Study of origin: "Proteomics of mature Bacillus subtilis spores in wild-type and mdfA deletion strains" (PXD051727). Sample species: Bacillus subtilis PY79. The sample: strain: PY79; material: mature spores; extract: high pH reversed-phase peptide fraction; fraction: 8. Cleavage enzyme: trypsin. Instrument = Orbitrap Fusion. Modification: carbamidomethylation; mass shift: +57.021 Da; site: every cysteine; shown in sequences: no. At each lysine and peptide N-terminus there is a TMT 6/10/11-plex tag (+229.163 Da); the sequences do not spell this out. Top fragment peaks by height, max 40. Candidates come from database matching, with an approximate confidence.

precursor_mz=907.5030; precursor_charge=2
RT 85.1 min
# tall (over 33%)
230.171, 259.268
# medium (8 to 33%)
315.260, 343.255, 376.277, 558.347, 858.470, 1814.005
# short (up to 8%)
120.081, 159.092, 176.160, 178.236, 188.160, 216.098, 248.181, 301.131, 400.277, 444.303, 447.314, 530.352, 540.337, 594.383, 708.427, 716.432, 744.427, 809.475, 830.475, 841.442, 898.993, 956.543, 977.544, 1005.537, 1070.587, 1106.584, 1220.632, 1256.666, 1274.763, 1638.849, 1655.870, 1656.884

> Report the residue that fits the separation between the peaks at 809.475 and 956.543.
The gap equals 147.068 and corresponds to phenylalanine (F), which has a residue mass of 147.068.

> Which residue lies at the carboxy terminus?
K, that is, lysine.

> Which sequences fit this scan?
* ITNWNFTNFAK, probability 99%

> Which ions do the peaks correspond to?
376.28 [y1], 447.31 [y2], 594.38 [y3], 708.43 [y4], 809.48 [y5], 956.54 [y6], 1070.59 [y7], 1256.67 [y8], 343.26 [b1], 444.30 [b2], 558.35 [b3], 744.43 [b4], 858.47 [b5], 1005.54 [b6], 1106.58 [b7], 1220.63 [b8], 540.34 [b3-H2O], 841.44 [b5-NH3], 315.26 [a1], 530.35 [a3], 716.43 [a4], 830.48 [a5], 977.54 [a6], 898.99 [prec-NH3²⁺], 1814.01 [prec], 216.10 [internal TN], 301.13 [internal NW], 120.08 [Imm-F], 159.09 [Imm-W], 230.17 [whole tag]

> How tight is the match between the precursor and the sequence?
The theoretical value, m/z 907.5037, yields a relative error of -0.8 ppm.